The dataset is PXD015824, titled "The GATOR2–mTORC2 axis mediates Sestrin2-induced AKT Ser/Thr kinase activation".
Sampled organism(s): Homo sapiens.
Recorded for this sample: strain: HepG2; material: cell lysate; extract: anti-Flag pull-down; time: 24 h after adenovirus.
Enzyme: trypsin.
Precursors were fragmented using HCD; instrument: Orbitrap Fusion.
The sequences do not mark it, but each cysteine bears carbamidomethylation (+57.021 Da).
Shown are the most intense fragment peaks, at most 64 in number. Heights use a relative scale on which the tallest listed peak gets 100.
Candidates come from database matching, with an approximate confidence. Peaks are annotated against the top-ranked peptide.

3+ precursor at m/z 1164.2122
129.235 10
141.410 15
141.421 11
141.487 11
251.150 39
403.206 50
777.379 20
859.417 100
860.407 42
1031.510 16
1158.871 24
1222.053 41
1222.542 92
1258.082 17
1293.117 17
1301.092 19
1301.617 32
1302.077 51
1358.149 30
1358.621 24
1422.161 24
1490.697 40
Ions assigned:
403.21	y_3
859.42	y_7
1222.05	y_20++
1301.09	y_22++
251.15	b_2
777.38	b_6
1031.51	b_9-NH3
1422.16	b_24-NH3++
Top candidate: LHNFHQLSAPQPCFTFSHPNRDPMIDNNR 60% / other 40%